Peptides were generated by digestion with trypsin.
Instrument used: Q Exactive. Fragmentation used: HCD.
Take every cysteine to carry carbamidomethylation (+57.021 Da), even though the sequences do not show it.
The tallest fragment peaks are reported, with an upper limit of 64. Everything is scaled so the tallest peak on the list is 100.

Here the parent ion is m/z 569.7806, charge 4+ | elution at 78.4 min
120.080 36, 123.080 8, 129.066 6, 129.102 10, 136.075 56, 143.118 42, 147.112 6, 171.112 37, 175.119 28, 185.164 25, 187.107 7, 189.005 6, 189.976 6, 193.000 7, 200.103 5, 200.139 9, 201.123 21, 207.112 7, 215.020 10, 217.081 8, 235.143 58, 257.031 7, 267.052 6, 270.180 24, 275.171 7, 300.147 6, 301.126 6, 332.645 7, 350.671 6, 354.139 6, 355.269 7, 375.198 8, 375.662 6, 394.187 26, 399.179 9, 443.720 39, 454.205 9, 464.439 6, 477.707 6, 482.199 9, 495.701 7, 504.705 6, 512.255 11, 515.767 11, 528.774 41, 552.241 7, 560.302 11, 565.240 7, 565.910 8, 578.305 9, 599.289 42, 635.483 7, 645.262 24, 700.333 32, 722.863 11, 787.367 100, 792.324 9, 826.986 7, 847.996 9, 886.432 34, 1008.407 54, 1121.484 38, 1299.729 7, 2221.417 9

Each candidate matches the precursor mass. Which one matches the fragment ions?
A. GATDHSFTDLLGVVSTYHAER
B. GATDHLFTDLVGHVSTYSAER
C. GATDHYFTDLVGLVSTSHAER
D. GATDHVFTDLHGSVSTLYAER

Answer: C
Looking at matched b and y ions, we get 5 for A, 5 for B, 20 for C and 4 for D.

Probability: 0.99
Identified fragments: 120.080: imm F, 129.066: b2, 136.075: imm Y, 143.118: int GL-CO, 171.112: int GL, 175.119: y1, 187.107: int VS, 217.081: int TD, 270.180: int LVG, 300.147: y5²⁺, 301.126: int HY, 350.671: y6²⁺, 354.139: int TDH, 375.198: y3, 394.187: y7²⁺, 443.720: y8²⁺, 454.205: a5, 482.199: b5, 495.701: b9-H2O²⁺, 504.705: b9²⁺, 512.255: y4, 528.774: y10²⁺, 552.241: b10-H2O²⁺, 578.305: y11²⁺, 599.289: y5, 645.262: b6, 700.333: y6, 787.367: y7, 792.324: b7, 886.432: y8, 1008.407: b9, 1121.484: b10